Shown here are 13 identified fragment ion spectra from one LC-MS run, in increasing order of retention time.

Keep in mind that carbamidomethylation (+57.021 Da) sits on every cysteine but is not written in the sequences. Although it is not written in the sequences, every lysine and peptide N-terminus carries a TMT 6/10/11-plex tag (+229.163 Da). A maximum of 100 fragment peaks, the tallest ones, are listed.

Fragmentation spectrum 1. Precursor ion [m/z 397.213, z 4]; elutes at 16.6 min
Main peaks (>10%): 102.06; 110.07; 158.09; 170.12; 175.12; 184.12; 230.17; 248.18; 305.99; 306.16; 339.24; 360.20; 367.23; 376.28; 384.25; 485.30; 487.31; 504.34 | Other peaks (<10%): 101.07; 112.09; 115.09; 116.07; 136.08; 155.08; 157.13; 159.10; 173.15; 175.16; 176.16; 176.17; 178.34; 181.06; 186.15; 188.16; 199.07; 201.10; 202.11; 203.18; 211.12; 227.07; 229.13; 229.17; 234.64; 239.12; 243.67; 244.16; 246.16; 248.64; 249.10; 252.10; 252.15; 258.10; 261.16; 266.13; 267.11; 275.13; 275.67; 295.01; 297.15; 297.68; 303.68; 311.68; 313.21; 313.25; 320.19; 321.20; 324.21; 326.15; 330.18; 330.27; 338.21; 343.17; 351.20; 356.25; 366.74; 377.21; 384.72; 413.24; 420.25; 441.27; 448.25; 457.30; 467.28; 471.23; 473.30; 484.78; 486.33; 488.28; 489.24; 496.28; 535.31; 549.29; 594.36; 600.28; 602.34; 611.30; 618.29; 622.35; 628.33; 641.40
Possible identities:
- HEDKEENAR: confident, 99%
Annotation: 230.17 tag ion; 110.07 immonium H; 367.23 b1; 102.06 immonium E; 175.12 y1; 306.16 b3++; 184.12 b1++; 158.09 y1-NH3; 339.24 a1; 360.20 y3; 246.16 y2; 248.64 b2++; 611.30 b3; 489.24 y4; 343.17 y3-NH3; 471.23 y4-H2O; 600.28 y5-H2O; 496.28 b2; 484.78 b4++; 618.29 y5; 229.13 y2-NH3; 297.15 b3-H2O++; 112.09 immonium R-NH3; 488.28 y6++; 602.34 internal EDK

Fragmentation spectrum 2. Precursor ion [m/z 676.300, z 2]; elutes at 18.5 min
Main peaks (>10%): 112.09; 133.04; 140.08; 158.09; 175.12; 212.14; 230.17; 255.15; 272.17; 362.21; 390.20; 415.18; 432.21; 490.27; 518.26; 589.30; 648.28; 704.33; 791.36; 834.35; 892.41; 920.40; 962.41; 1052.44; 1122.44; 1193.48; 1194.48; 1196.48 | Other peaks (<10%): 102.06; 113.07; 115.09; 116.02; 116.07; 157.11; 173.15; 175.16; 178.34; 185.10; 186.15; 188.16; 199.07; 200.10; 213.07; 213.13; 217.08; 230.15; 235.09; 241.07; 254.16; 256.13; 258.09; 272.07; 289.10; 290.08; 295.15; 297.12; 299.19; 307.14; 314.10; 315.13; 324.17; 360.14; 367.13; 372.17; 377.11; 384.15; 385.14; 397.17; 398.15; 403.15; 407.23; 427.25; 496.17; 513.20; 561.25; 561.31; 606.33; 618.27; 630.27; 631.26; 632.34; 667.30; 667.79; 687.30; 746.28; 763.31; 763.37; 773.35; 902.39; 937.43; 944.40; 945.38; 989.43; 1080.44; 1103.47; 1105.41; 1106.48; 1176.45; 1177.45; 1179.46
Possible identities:
- CQADSECPR: confident, 99%
Annotation: 648.28 y5; 255.15 y2-NH3; 704.33 b4; 230.17 tag ion; 390.20 b1; 272.17 y2; 432.21 y3; 920.40 b6; 362.21 a1; 133.04 immonium C(cam); 518.26 b2; 791.36 b5; 892.41 a6; 175.12 y1; 415.18 y3-NH3; 589.30 b3; 1052.44 a7; 158.09 y1-NH3; 962.41 y8; 834.35 y7; 490.27 a2; 112.09 immonium R-NH3; 773.35 b5-H2O; 763.31 y6; 945.38 y8-NH3; 102.06 immonium E; 1080.44 b7; 561.31 a3; 199.07 internal SE-H2O; 763.37 a5; 902.39 b6-H2O; 315.13 internal QAD; 561.25 y4; 377.11 internal SEC; 630.27 y5-H2O; 746.28 y6-NH3; 217.08 internal SE; 200.10 internal QA; 258.09 internal CP; 667.79 precursor-NH3++; 687.30 b4-NH3; 254.16 y2-H2O; 944.40 y8-H2O; 272.07 internal EC-H2O; 157.11 y1-H2O; 631.26 y5-NH3; 290.08 internal EC; 667.30 precursor-H2O++; 403.15 internal ADSE

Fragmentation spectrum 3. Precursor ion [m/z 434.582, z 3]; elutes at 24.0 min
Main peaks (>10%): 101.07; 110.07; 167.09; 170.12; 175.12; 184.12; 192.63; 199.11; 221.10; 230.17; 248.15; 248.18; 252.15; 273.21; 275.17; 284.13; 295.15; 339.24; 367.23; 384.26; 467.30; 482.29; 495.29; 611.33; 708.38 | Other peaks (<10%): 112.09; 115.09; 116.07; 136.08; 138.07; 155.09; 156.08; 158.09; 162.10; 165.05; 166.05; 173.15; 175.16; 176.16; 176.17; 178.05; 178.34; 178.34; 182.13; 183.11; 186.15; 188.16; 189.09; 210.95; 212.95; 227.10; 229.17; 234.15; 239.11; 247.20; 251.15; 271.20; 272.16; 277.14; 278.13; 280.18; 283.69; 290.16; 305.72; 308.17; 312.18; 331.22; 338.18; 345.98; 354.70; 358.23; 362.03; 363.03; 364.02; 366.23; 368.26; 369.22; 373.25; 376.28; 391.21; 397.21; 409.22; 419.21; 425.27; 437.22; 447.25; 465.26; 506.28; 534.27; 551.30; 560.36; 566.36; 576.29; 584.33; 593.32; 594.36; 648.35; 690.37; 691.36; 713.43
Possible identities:
- HQVPEGLHR: confident, 99%
Annotation: 367.23 b1; 230.17 tag ion; 495.29 b2; 708.38 y6; 110.07 immonium H; 482.29 y4; 175.12 y1; 248.15 b2++; 611.33 y5; 101.07 immonium Q; 339.24 a1; 295.15 y2-NH3; 199.11 internal PE-CO; 184.12 b1++; 284.13 internal PEG; 467.30 a2; 312.18 y2; 227.10 internal PE; 158.09 y1-NH3; 308.17 internal GLH; 594.36 b3; 593.32 y5-H2O; 691.36 y6-NH3; 465.26 y4-NH3; 354.70 y6++; 534.27 internal PEGLH; 425.27 y3; 566.36 a3; 690.37 y6-H2O; 397.21 internal PEGL; 437.22 internal EGLH; 112.09 immonium R-NH3; 251.15 internal LH

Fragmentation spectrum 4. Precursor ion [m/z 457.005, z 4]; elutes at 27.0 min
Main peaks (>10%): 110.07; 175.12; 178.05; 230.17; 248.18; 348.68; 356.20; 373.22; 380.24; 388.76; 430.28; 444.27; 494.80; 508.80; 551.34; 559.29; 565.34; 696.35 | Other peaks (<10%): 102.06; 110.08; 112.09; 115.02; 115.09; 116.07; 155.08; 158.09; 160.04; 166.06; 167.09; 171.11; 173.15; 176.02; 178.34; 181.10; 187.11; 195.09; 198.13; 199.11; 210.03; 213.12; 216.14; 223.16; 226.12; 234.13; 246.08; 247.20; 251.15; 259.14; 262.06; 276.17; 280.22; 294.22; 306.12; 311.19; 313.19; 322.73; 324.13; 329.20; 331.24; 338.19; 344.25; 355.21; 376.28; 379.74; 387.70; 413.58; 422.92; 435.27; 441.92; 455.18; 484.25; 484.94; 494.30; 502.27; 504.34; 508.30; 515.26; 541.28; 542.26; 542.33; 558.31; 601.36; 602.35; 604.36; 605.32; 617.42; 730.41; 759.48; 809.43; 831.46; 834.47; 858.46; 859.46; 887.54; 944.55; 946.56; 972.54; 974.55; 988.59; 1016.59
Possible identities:
- KGDQELHGEPTR: confident, 99%
Annotation: 110.07 immonium H; 508.80 b5++; 380.24 b3++; 559.29 y5; 373.22 y3; 444.27 b4++; 175.12 y1; 565.34 b6++; 230.17 tag ion; 696.35 y6; 356.20 y3-NH3; 348.68 y6++; 195.09 internal HG; 102.06 immonium E; 324.13 internal HGE; 502.27 y4; 259.14 y2-NH3; 306.12 internal HGE-H2O; 199.11 internal PT; 158.09 y1-NH3; 251.15 internal LH; 1016.59 b5; 422.92 b7+++; 484.25 y4-H2O; 809.43 y7; 171.11 internal PT-CO; 541.28 y5-H2O; 759.48 b3; 223.16 internal LH-CO; 112.09 immonium R-NH3; 355.21 y3-H2O; 276.17 y2; 181.10 internal PT-H2O; 322.73 b2++; 294.22 b1++; 441.92 b8+++; 484.94 b9+++; 542.26 y5-NH3; 887.54 b4; 435.27 b4-H2O++; 167.09 internal HG-CO; 988.59 a5; 187.11 y3++

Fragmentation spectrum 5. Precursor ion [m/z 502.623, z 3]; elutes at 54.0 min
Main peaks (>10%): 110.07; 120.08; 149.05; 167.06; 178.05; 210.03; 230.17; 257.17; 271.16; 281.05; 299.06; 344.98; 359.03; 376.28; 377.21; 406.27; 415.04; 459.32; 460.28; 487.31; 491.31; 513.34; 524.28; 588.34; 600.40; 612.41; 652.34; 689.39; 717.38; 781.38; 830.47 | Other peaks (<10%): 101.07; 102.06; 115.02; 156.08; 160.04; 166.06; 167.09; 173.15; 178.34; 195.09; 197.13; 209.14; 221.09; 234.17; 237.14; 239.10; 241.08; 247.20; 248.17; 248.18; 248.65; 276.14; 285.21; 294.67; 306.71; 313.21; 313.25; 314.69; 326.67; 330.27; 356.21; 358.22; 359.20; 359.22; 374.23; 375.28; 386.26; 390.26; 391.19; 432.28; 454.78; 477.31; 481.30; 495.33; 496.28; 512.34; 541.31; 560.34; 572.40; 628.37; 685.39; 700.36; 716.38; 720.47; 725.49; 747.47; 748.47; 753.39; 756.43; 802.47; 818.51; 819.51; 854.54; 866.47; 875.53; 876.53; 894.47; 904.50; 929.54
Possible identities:
- M[Oxidation]FQEIVHK: confident, 99%
Annotation: 376.28 y1; 513.34 y2; 717.38 b4-CH4SO; 257.17 y2++; 110.07 immonium H; 230.17 tag ion; 781.38 b4; 612.41 y3; 120.08 immonium F; 588.34 b3-CH4SO; 830.47 b5-CH4SO; 377.21 b1; 652.34 b3; 524.28 b2; 460.28 b2-CH4SO; 102.06 immonium E; 306.71 y3++; 929.54 b6-CH4SO; 894.47 b5; 753.39 a4; 725.49 y4; 495.33 y2-H2O; 481.30 precursor-CH4SO+++; 101.07 immonium Q; 496.28 a2; 854.54 y5; 866.47 a5
Further peaks fit a co-eluting peptide: SGIIFAGHDK, 3+, precursor 501.63. Ions: 374.23 b2; 487.31 b3; 491.31 y2; 600.40 b4; 628.37 y3; 685.39 y4; 747.47 b5; 756.43 y5; 818.51 b6; 875.53 b7

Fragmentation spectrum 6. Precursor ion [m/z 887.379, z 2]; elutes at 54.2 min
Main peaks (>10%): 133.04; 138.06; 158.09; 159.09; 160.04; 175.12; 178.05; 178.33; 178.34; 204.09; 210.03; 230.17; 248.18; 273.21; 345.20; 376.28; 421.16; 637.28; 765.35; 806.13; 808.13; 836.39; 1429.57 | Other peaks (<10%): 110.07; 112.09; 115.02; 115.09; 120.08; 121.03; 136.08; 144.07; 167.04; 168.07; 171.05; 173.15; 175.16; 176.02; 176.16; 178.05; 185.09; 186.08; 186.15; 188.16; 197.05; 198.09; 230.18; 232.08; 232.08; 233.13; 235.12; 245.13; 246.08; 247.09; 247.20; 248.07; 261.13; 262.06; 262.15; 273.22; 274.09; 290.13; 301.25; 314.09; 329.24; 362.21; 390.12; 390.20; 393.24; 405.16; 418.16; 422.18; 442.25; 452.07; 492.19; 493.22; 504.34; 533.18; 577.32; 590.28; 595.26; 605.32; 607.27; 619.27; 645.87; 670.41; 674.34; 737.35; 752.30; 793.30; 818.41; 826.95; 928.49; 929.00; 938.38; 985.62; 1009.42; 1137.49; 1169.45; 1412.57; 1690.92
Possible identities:
- DPYCAWDGSACSR: confident, 99%
Annotation: 230.17 tag ion; 637.28 y6; 345.20 b1; 1429.57 y12; 175.12 y1; 133.04 immonium C(cam); 421.16 internal PYC; 159.09 immonium W; 158.09 y1-NH3; 765.35 b4; 836.39 b5; 605.32 b3; 737.35 a4; 112.09 immonium R-NH3; 938.38 y8; 136.08 immonium Y; 577.32 a3; 405.16 y3-NH3; 1009.42 y9; 492.19 internal PYCA; 619.27 y6-H2O; 245.13 y2-NH3; 262.15 y2; 752.30 y7; 1169.45 y10; 442.25 b2; 422.18 y3; 493.22 y4; 793.30 internal PYCAWD; 418.16 internal CAW; 1137.49 b7; 533.18 internal CAWD

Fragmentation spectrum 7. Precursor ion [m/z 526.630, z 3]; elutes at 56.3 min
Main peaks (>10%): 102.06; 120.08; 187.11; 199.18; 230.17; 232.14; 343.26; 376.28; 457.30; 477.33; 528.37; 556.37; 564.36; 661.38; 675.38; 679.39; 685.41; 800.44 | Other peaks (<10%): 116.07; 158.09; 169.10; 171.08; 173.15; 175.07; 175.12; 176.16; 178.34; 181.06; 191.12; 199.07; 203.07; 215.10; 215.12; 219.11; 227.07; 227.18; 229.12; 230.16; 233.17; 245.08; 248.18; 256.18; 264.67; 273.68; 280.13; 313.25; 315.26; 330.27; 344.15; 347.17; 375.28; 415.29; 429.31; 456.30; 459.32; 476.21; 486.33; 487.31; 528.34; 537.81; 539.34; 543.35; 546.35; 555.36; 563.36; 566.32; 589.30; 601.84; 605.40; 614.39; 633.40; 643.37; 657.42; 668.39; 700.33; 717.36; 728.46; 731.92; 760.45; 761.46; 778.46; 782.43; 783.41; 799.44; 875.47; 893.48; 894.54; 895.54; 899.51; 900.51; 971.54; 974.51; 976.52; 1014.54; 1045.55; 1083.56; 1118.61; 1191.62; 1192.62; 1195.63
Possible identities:
- LNVEDVDSTK: confident, 99%
Annotation: 800.44 b5; 457.30 b2; 376.28 y1; 556.37 b3; 564.36 y3; 679.39 y4; 230.17 tag ion; 477.33 y2; 685.41 b4; 528.37 a3; 187.11 internal DV-CO; 343.26 b1; 102.06 immonium E; 661.38 y4-H2O; 227.07 internal ED-H2O; 215.10 internal DV; 315.26 a1; 245.08 internal ED; 657.42 a4; 1014.54 b7; 429.31 a2; 459.32 y2-H2O; 782.43 b5-H2O; 783.41 b5-NH3; 175.07 internal DS-CO; 546.35 y3-H2O; 893.48 y6; 778.46 y5; 899.51 b6; 230.16 y2-H2O++; 203.07 internal DS; 668.39 b4-NH3; 344.15 internal VED; 875.47 y6-H2O; 760.45 y5-H2O; 539.34 b3-NH3; 273.68 y3-H2O++; 1083.56 b8-H2O; 229.12 internal VE

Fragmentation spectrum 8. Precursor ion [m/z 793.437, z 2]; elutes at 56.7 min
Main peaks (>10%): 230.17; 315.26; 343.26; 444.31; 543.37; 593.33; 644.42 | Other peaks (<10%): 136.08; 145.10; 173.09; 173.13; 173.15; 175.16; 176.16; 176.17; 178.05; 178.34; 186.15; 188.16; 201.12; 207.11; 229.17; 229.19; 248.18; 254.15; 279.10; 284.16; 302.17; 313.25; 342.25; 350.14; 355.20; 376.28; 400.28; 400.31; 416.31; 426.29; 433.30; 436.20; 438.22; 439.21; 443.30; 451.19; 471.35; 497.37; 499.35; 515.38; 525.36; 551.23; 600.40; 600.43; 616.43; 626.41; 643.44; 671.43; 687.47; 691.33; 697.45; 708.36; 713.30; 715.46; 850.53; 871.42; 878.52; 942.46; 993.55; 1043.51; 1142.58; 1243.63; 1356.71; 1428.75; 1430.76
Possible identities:
- LTVTAYDCGK: confident, 99%
Annotation: 230.17 tag ion; 444.31 b2; 343.26 b1; 593.33 y3; 315.26 a1; 644.42 b4; 543.37 b3; 708.36 y4; 433.30 y2; 376.28 y1; 871.42 y5; 515.38 a3; 715.46 b5; 416.31 a2; 993.55 b7; 942.46 y6; 426.29 b2-H2O; 1043.51 y7; 626.41 b4-H2O; 525.36 b3-H2O; 697.45 b5-H2O; 136.08 immonium Y; 173.13 internal TV-CO; 201.12 internal TV; 1243.63 y9; 616.43 a4; 1142.58 y8; 687.47 a5; 878.52 b6; 173.09 internal TA; 284.16 internal TVT-H2O; 302.17 internal TVT; 850.53 a6; 279.10 internal YD; 145.10 internal TA-CO; 350.14 internal AYD; 451.19 internal TAYD; 691.33 y4-NH3

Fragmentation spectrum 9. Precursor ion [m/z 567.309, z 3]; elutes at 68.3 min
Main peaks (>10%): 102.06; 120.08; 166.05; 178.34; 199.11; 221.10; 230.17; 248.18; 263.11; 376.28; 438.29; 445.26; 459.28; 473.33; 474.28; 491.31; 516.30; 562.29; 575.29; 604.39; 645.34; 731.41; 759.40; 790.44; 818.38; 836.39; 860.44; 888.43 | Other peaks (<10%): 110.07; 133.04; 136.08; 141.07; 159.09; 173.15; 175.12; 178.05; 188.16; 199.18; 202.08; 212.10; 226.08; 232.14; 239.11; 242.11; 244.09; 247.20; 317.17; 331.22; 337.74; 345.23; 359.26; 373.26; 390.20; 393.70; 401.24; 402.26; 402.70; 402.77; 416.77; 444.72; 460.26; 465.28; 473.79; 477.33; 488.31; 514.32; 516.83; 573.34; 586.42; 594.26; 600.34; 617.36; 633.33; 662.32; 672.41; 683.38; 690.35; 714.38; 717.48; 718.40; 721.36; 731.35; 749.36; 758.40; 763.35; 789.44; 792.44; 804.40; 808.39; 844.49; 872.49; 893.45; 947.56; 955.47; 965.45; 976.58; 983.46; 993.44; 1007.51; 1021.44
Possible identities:
- TEDSSSFLIDK: confident, 99%
Annotation: 120.08 immonium F; 230.17 tag ion; 376.28 y1; 491.31 y2; 836.39 b6; 818.38 b6-H2O; 604.39 y3; 102.06 immonium E; 575.29 b3; 983.46 b7; 331.22 b1; 955.47 a7; 749.36 b5; 808.39 a6; 731.35 b5-H2O; 721.36 a5; 717.48 y4; 662.32 b4; 460.26 b2; 965.45 b7-H2O

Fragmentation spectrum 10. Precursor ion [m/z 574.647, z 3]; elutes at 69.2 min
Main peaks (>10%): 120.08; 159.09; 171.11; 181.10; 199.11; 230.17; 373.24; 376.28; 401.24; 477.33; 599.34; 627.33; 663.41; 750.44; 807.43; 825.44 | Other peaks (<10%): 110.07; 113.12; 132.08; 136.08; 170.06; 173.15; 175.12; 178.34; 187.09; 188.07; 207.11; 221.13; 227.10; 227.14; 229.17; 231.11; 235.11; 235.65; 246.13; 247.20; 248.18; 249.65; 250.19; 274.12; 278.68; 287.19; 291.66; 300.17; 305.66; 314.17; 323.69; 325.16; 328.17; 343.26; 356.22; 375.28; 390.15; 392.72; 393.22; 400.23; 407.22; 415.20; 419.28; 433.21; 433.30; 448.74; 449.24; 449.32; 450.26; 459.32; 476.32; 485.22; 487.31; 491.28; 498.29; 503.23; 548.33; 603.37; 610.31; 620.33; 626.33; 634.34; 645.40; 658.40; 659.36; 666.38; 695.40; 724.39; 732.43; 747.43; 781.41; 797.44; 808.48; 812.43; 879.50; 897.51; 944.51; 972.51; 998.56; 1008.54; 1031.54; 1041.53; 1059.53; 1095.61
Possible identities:
- GNPEPTFSWTK: confident, 99%
Annotation: 401.24 b2; 627.33 b4; 477.33 y2; 376.28 y1; 120.08 immonium F; 159.09 immonium W; 230.17 tag ion; 599.34 a4; 750.44 y4; 663.41 y3; 807.43 b6-H2O; 181.10 internal PT-H2O; 199.11 internal PT; 373.24 a2; 825.44 b6; 171.11 internal PT-CO; 897.51 y5; 498.29 b3; 287.19 b1; 1041.53 b8-H2O; 797.44 a6; 246.13 internal SW-CO; 732.43 y4-H2O; 1095.61 y7; 227.10 internal PE; 323.69 y3-NH3++; 998.56 y6; 274.12 internal SW; 944.51 a7; 459.32 y2-H2O; 972.51 b7; 235.11 internal FS; 724.39 b5; 610.31 b4-NH3; 207.11 internal FS-CO; 879.50 y5-H2O; 1059.53 b8; 645.40 y3-H2O; 433.21 internal PTFS; 1031.54 a8

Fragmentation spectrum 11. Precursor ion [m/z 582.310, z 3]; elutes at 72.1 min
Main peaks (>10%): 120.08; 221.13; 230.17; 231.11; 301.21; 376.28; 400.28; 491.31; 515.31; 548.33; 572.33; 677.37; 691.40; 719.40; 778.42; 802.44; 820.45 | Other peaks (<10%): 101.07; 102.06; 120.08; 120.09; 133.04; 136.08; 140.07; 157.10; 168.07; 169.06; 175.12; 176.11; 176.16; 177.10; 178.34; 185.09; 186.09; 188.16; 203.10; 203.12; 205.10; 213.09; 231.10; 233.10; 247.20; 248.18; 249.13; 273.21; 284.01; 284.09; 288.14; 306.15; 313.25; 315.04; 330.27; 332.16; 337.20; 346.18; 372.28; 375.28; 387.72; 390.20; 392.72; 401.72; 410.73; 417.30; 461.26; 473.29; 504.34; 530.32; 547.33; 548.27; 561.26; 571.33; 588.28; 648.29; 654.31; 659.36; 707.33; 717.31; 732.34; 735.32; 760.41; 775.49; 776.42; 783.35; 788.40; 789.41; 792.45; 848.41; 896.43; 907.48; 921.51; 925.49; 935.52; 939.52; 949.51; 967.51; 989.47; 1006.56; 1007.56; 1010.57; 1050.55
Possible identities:
- AVDGFTFTEGDK: confident, 99%
Annotation: 120.08 immonium F; 548.33 y3; 572.33 b4; 376.28 y1; 719.40 b5; 515.31 b3; 230.17 tag ion; 802.44 b6-H2O; 691.40 a5; 820.45 b6; 677.37 y4; 778.42 y5; 221.13 internal FT-CO; 491.31 y2; 301.21 b1; 231.11 internal FT-H2O; 400.28 b2; 203.10 internal TE-CO; 792.45 a6; 659.36 y4-H2O; 249.13 internal FT; 231.10 internal TE; 273.21 a1; 372.28 a2; 102.06 immonium E; 213.09 internal TE-H2O; 939.52 a7; 967.51 b7; 1050.55 b8-H2O; 925.49 y6; 288.14 internal GFT-H2O; 949.51 b7-H2O; 760.41 y5-H2O; 306.15 internal GFT; 530.32 y3-H2O; 907.48 y6-H2O; 473.29 y2-H2O

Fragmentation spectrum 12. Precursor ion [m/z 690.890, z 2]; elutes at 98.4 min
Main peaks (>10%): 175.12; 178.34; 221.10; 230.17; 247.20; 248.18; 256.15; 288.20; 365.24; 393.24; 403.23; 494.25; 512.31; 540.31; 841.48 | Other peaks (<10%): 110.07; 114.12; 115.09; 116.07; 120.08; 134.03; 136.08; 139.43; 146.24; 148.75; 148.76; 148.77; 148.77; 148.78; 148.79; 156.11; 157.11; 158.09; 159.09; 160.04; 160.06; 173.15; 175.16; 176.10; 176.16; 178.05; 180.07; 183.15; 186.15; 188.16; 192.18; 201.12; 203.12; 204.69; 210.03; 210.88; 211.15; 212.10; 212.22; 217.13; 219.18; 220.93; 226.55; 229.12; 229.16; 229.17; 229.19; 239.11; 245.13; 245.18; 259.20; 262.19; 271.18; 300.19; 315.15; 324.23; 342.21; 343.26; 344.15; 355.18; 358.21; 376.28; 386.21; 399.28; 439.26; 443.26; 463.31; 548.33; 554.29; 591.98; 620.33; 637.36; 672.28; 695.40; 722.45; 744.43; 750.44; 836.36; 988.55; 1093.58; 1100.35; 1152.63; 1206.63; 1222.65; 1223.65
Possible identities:
- YFPIIDDLR: confident, 99%
Annotation: 230.17 tag ion; 288.20 y2; 175.12 y1; 393.24 b1; 540.31 b2; 365.24 a1; 841.48 y7; 512.31 a2; 403.23 y3; 271.18 y2-NH3; 120.08 immonium F; 750.44 b4; 439.26 internal PIID; 1093.58 b7; 988.55 y8; 158.09 y1-NH3; 344.15 internal IDD; 358.21 internal FPI; 136.08 immonium Y; 554.29 internal PIIDD; 637.36 b3; 722.45 a4; 324.23 internal PII; 386.21 y3-NH3; 744.43 y6; 157.11 y1-H2O; 342.21 internal IID

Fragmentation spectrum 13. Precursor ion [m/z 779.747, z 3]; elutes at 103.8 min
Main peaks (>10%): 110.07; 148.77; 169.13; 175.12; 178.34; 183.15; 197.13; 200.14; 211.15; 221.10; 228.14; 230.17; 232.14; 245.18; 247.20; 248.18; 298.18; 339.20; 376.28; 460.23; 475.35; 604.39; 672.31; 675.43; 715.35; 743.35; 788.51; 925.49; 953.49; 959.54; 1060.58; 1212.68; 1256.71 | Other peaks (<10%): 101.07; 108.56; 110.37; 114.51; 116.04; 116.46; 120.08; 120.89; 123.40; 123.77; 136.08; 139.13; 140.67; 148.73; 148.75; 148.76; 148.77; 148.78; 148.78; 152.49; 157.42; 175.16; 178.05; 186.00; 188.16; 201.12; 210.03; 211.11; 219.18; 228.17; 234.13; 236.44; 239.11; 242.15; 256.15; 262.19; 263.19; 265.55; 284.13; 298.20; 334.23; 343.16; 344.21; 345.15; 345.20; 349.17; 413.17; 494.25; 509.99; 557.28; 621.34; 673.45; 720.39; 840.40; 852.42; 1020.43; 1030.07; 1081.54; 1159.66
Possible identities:
- DDPDAPLQPVTPLQLFEGR: confident, 99%
Annotation: 672.31 b4; 230.17 tag ion; 743.35 b5; 460.23 b2; 1256.71 y11; 959.54 y8; 339.20 internal PLQ; 953.49 b7; 232.14 y2; 925.49 a7; 1060.58 y9; 715.35 a5; 175.12 y1; 298.18 internal PVT; 120.08 immonium F; 1081.54 b8; 345.20 b1; 1159.66 y10; 101.07 immonium Q; 557.28 b3; 840.40 b6; 621.34 y5; 284.13 internal PDA

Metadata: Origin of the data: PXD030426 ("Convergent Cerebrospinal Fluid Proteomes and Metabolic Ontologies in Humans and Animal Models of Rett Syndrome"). Organisms in this study: Homo sapiens and Rattus norvegicus. Protein cleavage by trypsin. The spectra come from Orbitrap Fusion Lumos, and fragmentation was by HCD.